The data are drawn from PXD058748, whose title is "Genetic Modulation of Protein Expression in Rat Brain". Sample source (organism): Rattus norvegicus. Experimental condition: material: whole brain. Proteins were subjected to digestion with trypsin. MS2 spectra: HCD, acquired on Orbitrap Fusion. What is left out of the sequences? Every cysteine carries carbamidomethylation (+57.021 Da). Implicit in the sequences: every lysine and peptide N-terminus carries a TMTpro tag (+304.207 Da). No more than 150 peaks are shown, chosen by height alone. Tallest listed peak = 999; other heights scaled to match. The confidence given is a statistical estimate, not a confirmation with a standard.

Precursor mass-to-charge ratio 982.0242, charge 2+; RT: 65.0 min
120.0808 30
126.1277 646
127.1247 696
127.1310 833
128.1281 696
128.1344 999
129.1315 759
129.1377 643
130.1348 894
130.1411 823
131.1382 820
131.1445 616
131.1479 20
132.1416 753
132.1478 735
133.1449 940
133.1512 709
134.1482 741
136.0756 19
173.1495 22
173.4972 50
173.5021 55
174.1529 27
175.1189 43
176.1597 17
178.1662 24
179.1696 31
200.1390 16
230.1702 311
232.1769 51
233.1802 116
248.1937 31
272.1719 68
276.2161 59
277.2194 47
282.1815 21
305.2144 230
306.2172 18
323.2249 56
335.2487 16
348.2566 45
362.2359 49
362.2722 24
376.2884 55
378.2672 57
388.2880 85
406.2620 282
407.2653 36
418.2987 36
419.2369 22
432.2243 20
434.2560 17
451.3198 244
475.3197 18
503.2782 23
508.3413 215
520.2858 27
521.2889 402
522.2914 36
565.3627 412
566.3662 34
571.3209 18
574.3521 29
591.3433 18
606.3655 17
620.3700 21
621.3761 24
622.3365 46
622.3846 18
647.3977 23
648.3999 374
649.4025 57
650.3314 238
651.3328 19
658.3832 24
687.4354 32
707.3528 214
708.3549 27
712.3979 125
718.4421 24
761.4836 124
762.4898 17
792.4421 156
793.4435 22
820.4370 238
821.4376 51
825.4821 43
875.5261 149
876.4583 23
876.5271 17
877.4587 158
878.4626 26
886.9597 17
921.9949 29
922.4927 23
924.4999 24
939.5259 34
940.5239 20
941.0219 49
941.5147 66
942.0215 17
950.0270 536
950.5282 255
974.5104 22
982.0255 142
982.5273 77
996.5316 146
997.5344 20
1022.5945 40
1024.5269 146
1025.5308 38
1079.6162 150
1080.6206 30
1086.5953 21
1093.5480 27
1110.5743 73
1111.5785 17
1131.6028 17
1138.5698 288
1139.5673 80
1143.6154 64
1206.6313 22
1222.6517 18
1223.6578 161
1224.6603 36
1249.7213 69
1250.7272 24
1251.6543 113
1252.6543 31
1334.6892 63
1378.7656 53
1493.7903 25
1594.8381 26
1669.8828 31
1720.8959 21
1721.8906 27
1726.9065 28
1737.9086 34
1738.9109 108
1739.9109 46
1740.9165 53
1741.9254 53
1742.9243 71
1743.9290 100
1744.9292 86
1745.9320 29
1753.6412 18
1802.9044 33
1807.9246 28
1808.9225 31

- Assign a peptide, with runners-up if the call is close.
  TDEGLGFNIM[Oxidation]GGK, probability 99%

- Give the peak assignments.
  m/z 120.08: immonium F
m/z 126.13: tag reporter
m/z 127.12: tag reporter
m/z 127.13: tag reporter
m/z 128.13: tag reporter
m/z 128.13: tag reporter
m/z 129.13: tag reporter
m/z 129.14: tag reporter
m/z 130.13: tag reporter
m/z 130.14: tag reporter
m/z 131.14: tag reporter
m/z 131.14: tag reporter
m/z 131.15: tag reporter
m/z 132.14: tag reporter
m/z 132.15: tag reporter
m/z 133.14: tag reporter
m/z 133.15: tag reporter
m/z 134.15: tag reporter
m/z 305.21: tag ion
m/z 306.22: tag ion iso1
m/z 378.27: a1
m/z 406.26: b1
m/z 407.27: b1 iso1
m/z 432.22: internal LGFN
m/z 451.32: y1
m/z 503.28: b2-H2O
m/z 508.34: y2
m/z 521.29: b2
m/z 522.29: b2 iso1
m/z 565.36: y3
m/z 566.37: y3 iso1
m/z 622.34: a3
m/z 648.40: y4-CH4SO
m/z 649.40: y4-CH4SO iso1
m/z 650.33: b3
m/z 651.33: b3 iso1
m/z 707.35: b4
m/z 708.35: b4 iso1
m/z 712.40: y4
m/z 761.48: y5-CH4SO
m/z 762.49: y5-CH4SO iso1
m/z 792.44: a5
m/z 793.44: a5 iso1
m/z 820.44: b5
m/z 821.44: b5 iso1
m/z 825.48: y5
m/z 875.53: y6-CH4SO
m/z 876.53: y6-CH4SO iso1
m/z 877.46: b6
m/z 878.46: b6 iso1
m/z 939.53: y6
m/z 940.52: y6 iso1
m/z 950.03: prec-CH4SO++
m/z 950.53: prec-CH4SO++ iso1
m/z 982.03: prec++
m/z 982.53: prec++ iso1
m/z 996.53: a7
m/z 997.53: a7 iso1
m/z 1022.59: y7-CH4SO
m/z 1024.53: b7
m/z 1025.53: b7 iso1
m/z 1079.62: y8-CH4SO
m/z 1080.62: y8-CH4SO iso1
m/z 1086.60: y7
m/z 1110.57: a8
m/z 1111.58: a8 iso1
m/z 1138.57: b8
m/z 1139.57: b8 iso1
m/z 1143.62: y8
m/z 1223.66: a9
m/z 1224.66: a9 iso1
m/z 1249.72: y10-CH4SO
m/z 1250.73: y10-CH4SO iso1
m/z 1251.65: b9
m/z 1252.65: b9 iso1
m/z 1334.69: b10-CH4SO
m/z 1378.77: y11-CH4SO
m/z 1493.79: y12-CH4SO

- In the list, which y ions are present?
  y1, y2, y3, y4, y5, y6, y7 and y8.

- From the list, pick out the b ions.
  b1, b2, b3, b4, b5, b6, b7, b8 and b9.

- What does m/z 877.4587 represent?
  m/z 877.4587 is labelled b6, which refers to the first 6 residues (TDEGLG), charge 1+.

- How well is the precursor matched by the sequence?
  Since the calculated m/z is 982.0262, the error works out to -2.0 ppm.